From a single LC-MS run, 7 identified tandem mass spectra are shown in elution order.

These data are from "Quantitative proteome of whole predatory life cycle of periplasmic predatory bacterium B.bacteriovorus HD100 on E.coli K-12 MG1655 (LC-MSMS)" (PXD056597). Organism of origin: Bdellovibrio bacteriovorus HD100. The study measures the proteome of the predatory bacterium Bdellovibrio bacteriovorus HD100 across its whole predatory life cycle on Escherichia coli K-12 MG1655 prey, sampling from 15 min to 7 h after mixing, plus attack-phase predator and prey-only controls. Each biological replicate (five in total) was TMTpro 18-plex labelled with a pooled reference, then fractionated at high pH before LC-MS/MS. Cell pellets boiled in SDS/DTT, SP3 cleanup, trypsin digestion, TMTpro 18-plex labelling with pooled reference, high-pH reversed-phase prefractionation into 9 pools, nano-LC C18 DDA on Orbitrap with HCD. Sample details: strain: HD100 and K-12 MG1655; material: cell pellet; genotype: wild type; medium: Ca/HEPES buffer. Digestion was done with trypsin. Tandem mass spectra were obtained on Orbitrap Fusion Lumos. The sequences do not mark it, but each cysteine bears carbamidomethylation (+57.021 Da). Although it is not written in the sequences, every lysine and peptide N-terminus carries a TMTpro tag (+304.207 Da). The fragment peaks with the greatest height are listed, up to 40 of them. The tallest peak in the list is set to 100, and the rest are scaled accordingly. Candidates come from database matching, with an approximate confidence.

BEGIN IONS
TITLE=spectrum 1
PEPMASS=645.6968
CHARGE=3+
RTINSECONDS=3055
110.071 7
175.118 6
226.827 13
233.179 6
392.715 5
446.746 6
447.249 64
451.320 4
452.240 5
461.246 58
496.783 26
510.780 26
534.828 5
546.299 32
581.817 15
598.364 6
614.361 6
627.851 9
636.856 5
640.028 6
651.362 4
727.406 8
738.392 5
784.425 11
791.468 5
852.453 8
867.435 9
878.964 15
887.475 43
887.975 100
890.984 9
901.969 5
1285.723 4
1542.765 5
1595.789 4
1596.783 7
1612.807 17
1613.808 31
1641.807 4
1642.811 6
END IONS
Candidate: STSASEFISNKR (90%)
Elemental formula: C71[13C]14H141N19[15N]4O27; Calculated monoisotopic mass: 1934.0718 Da; Explained intensity: 6%
Assignments: 867.435 = b6; 175.118 = y1; 738.392 = b5; 534.828 = y6^2+; 791.468 = y4-17; 651.362 = b4

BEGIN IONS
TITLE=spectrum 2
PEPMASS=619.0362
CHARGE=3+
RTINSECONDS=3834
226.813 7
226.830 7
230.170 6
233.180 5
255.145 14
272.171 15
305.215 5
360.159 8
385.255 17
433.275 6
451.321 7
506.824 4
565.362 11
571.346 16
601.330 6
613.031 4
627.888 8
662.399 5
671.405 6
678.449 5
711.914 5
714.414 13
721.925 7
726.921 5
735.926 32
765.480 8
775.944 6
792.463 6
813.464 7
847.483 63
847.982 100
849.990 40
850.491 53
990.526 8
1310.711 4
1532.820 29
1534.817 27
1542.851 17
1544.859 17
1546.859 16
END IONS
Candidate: QKFELSEIPR (99%)
Elemental formula: C72[13C]14H141N17[15N]4O23; Calculated monoisotopic mass: 1854.0860 Da; Explained intensity: 28%
Assignments: 735.926 = b7^2+; 385.255 = y3; 571.346 = b4^2+; 272.171 = y2; 255.145 = y2-17; 714.414 = y6; 990.526 = y8; 627.888 = b5^2+; 792.463 = b8^2+; 671.405 = b6^2+; 601.330 = y5; 433.275 = b1; 711.914 = y9^2+; 305.215 = tag ion; 726.921 = b7-18^2+; 662.399 = b6-18^2+; 613.031 = prec-18^3+; 506.824 = b3^2+

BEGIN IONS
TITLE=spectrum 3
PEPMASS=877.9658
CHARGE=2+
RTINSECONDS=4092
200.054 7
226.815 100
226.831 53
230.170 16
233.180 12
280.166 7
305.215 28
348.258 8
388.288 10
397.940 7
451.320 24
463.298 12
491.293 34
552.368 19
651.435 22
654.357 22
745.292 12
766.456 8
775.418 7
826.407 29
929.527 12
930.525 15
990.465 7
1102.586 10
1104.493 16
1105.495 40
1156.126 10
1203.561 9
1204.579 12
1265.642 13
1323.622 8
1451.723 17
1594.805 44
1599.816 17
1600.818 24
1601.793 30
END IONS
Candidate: WYGDYDVTK (99%)
Elemental formula: C70[13C]14H121N13[15N]4O23; Calculated monoisotopic mass: 1753.9172 Da; Explained intensity: 33%
Assignments: 491.293 = b1; 826.407 = b4; 305.215 = tag ion; 451.320 = y1; 651.435 = y3; 654.357 = b2; 552.368 = y2; 1104.493 = b6; 463.298 = a1; 929.527 = y5; 1203.561 = b7; 766.456 = y4

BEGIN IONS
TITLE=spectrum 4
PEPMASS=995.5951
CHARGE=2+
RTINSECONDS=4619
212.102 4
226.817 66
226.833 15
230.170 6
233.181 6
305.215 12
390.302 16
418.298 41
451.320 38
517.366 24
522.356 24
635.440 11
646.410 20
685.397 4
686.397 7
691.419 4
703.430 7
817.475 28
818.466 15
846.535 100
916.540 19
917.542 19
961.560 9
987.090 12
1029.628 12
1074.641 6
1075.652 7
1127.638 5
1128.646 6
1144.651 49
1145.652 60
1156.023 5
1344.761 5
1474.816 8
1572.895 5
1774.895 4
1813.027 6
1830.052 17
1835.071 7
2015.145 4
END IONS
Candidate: LVEGNVLDPNLAK (99%)
Elemental formula: C77[13C]14H154N18[15N]4O26; Calculated monoisotopic mass: 1989.1756 Da; Explained intensity: 72%
Assignments: 846.535 = y5; 1145.652 = b8 M+1; 1144.651 = b8; 418.298 = b1; 451.320 = y1; 817.475 = b5; 517.366 = b2; 522.356 = y2; 646.410 = b3; 917.542 = b6 M+1; 916.540 = b6; 390.302 = a1; 305.215 = tag ion; 1029.628 = b7; 635.440 = y3; 961.560 = y6; 703.430 = b4; 1075.652 = y7 M+1; 1074.641 = y7; 1572.895 = y12; 212.102 = internal PN

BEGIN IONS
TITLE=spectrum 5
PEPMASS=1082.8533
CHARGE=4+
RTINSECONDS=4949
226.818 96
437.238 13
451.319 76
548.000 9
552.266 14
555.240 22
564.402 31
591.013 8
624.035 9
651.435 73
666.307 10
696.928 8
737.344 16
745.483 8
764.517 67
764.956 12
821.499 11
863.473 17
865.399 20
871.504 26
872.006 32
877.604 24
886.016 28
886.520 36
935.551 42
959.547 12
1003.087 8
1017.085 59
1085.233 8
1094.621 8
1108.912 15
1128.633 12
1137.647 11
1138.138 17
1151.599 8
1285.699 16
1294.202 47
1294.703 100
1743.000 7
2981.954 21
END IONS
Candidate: AQGILGDKHIEVYPGSPTDPPLEDNAQILSIK (90%)
Elemental formula: C176[13C]21H318N42[15N]6O59; Calculated monoisotopic mass: 4327.3885 Da; Explained intensity: 76%
Assignments: 1294.703 = b19^2+ M+1; 451.319 = y1; 651.435 = y3; 764.517 = y4; 1017.085 = b13^2+; 1294.202 = b19^2+; 935.551 = b12^2+; 886.520 = b11^2+ M+1; 872.006 = y13^2+ M+1; 564.402 = y2; 886.016 = b11^2+; 871.504 = y13^2+; 877.604 = y5; 555.240 = internal PGSPTD; 1285.699 = b19-17^2+; 552.266 = internal PPLED; 437.238 = internal PPLE; 959.547 = b7; 1128.633 = b16-18^2+; 764.956 = b9^2+; 821.499 = b10^2+; 1137.647 = b16^2+; 666.307 = internal PPLEDN; 624.035 = b12^3+; 548.000 = b10^3+; 591.013 = b11^3+

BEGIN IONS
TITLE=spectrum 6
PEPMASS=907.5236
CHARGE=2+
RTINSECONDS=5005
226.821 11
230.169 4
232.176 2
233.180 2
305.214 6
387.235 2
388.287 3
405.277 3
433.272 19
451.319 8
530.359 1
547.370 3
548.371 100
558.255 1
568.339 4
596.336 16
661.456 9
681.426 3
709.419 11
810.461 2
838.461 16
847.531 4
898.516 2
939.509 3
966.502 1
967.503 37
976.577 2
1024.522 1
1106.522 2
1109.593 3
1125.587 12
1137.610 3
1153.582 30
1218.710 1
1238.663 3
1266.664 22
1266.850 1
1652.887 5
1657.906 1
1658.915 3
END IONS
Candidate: QYLEEWIPK (99%)
Elemental formula: C74[13C]14H134N14[15N]4O22; Calculated monoisotopic mass: 1813.0271 Da; Explained intensity: 87%
Assignments: 548.371 = y2; 967.503 = b5; 1153.582 = b6; 1266.664 = b7; 433.272 = b1; 838.461 = b4; 596.336 = b2; 1125.587 = a6; 709.419 = b3; 661.456 = y3; 451.319 = y1; 305.214 = tag ion; 568.339 = a2; 847.531 = y4; 405.277 = a1; 1238.663 = a7; 939.509 = a5; 681.426 = a3; 976.577 = y5; 898.516 = prec-18^2+; 530.359 = y2-18; 1218.710 = y7; 558.255 = internal LEEW

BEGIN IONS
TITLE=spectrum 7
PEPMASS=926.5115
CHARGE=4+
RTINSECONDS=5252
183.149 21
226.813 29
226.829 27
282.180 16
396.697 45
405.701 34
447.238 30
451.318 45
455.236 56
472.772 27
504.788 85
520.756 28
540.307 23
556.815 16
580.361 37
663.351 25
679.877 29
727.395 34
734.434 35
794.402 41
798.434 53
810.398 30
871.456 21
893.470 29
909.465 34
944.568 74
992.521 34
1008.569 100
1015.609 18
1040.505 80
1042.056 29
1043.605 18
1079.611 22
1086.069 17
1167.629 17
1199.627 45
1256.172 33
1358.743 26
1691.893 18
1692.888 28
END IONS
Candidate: AGTEM(+15.99)VMPGDKIEVSVELIAPIAM(+15.99)EK (85%); alternatively AGTEMVM(+15.99)PGDKIEVSVELIAPIAM(+15.99)EK (10%)
Elemental formula: C144[13C]21H279N31[15N]6O50S3; Calculated monoisotopic mass: 3702.0115 Da; Explained intensity: 60%
Assignments (top candidate): 1008.569 = y6; 504.788 = y6^2+; 1040.505 = b7; 944.568 = y6-64; 798.434 = y4; 1199.627 = b17^2+; 451.318 = y1; 580.361 = y2; 734.434 = y4-64; 727.395 = y3; 909.465 = b6; 992.521 = b13^2+; 1256.172 = b18^2+; 810.398 = b5; 1042.056 = b14^2+; 540.307 = y7^2+; 1079.611 = y7; 871.456 = b11^2+; 1015.609 = y7-64; 282.180 = internal IAP